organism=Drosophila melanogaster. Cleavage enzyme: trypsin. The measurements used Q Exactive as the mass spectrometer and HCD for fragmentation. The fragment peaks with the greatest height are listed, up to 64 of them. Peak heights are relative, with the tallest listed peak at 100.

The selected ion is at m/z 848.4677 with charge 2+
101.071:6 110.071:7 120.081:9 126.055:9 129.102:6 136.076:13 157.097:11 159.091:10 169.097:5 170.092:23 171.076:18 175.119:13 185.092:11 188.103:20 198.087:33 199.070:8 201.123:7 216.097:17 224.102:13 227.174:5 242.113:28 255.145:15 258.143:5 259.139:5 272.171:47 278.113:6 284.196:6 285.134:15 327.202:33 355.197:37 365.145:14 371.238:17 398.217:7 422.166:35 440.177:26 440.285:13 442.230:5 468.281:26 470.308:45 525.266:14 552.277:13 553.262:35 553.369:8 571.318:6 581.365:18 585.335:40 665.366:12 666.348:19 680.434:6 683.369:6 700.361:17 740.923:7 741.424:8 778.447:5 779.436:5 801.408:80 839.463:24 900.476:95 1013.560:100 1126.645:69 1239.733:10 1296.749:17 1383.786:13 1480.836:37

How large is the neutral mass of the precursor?
From (m/z − 1.00728) × 2 we get 1694.921 Da.

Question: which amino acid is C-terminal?
The residue is arginine (R).

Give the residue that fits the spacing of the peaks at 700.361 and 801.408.
The spacing of 101.047 matches threonine (T), whose residue mass is 101.048.

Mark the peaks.
1013.560  y9
900.476  y8
801.408  y7
1126.645  y10
272.171  y2
470.308  y4
585.335  y5
1480.836  y14
355.197  int. PSGL
553.262  b6-NH3
198.087  b2-H2O
242.113  int. PSG
468.281  int. PSGLL
440.177  b5-NH3
839.463  p-H2O++
188.103  a2
666.348  b7-NH3
581.365  int. PSGLLL
216.097  b2
371.238  y3
700.361  y6
1296.749  y12
255.145  y2-NH3
1383.786  y13
552.277  b6-H2O
224.102  int. PSG-H2O
175.119  y1
665.366  b7-H2O
185.092  int. SP
157.097  int. SP-CO
1239.733  y11
741.424  y14++ isotope
199.070  b2-NH3
740.923  y14++
201.123  int. VT
284.196  int. GLL
683.369  b7
101.071  a1
442.230  y8-NH3++
258.143  int. SGL
227.174  int. LL
778.447  b8-H2O

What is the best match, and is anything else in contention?
QSPSGLLLVTDDVVPR
How sure: 99%

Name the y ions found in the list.
y1, y2, y3, y4, y5, y6, y7, y8, y9, y10, y11, y12, y13 and y14.